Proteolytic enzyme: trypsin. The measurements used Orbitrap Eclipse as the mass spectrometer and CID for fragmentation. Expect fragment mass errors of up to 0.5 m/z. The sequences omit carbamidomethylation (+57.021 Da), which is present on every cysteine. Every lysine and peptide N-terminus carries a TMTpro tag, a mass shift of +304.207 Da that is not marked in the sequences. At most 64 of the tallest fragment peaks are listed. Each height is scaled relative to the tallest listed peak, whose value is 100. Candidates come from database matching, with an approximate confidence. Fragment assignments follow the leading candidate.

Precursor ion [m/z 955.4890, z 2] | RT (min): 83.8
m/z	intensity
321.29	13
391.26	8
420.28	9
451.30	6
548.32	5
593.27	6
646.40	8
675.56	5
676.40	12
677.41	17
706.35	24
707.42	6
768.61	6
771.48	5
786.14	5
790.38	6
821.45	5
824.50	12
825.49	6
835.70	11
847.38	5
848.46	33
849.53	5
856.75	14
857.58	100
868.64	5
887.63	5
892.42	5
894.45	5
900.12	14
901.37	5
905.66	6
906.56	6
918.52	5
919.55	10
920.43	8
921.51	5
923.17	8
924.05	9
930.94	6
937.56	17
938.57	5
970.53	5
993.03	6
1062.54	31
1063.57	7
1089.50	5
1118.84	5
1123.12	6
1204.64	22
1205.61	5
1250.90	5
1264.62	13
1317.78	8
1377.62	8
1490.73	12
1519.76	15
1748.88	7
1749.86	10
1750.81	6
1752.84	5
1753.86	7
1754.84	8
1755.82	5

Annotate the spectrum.
391.26 (y3+) | 593.27 (y5+) | 706.35 (y6+) | 821.45 (y7+) | 1062.54 (y9+) | 1264.62 (y11+) | 1377.62 (y12+) | 1490.73 (y13+) | 420.28 (b1+) | 646.40 (b3+) | 848.46 (b5+) | 1089.50 (b7+) | 1204.64 (b8+) | 1317.78 (b9+) | 1519.76 (b11+) | 707.42 (y6+ isotope) | 849.53 (b5+ isotope) | 1063.57 (y9+ isotope) | 1205.61 (b8+ isotope)

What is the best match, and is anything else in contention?
1. DLLSDLQDISDSER	99%

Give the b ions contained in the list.
b1, b3, b5, b7, b8, b9 and b11.